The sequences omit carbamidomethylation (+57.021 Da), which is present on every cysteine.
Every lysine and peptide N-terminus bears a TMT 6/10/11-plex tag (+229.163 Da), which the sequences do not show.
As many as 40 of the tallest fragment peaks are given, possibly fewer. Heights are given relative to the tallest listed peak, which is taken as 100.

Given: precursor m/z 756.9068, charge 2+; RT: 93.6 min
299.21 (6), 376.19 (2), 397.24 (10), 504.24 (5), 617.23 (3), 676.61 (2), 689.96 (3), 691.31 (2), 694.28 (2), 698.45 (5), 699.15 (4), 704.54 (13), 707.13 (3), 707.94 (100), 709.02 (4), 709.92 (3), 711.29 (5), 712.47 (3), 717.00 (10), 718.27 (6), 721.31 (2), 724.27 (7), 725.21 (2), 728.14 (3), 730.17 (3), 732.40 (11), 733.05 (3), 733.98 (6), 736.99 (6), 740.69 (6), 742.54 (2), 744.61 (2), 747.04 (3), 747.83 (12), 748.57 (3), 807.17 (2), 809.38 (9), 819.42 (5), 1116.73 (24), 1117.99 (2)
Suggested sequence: S(+79.97)PSIDSIQK [very high]
Modifications: phosphorylation on S1
Fragment ions:
299.21 6 n/a
376.19 2 y1
397.24 10 b1
504.24 5 y2
617.23 3 n/a
676.61 2 n/a
689.96 3 n/a
691.31 2 n/a
694.28 2 b4
698.45 5 n/a
699.15 4 n/a
704.54 13 y4
707.13 3 n/a
707.94 100 precursor-H3PO4++
709.02 4 n/a
709.92 3 n/a
711.29 5 b5-H3PO4
712.47 3 b5-H3PO4 13C
717.00 10 n/a
718.27 6 n/a
721.31 2 n/a
724.27 7 n/a
725.21 2 n/a
728.14 3 n/a
730.17 3 n/a
732.40 11 n/a
733.05 3 n/a
733.98 6 n/a
736.99 6 n/a
740.69 6 n/a
742.54 2 n/a
744.61 2 n/a
747.04 3 n/a
747.83 12 precursor-H2O++
748.57 3 n/a
807.17 2 n/a
809.38 9 b5
819.42 5 y5
1116.73 24 y8
1117.99 2 n/a

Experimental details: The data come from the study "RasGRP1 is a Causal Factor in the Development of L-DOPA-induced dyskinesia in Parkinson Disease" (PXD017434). Sample origin: Mus musculus. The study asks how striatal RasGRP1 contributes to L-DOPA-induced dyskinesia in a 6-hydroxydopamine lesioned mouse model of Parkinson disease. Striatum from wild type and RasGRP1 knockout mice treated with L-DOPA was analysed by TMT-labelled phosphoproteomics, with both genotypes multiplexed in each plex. Striatum lysed in RIPA, acetone precipitated, reduced/alkylated, trypsin digested, TMT labelled and pooled; phosphopeptides enriched with Fe-NTA; nanoLC on PepMap C18 (240 min gradient), Orbitrap Fusion SPS-MS3. Cleaved with trypsin. Data were collected with CID fragmentation on Orbitrap Fusion. Fragment m/z values are accurate only to about 0.5.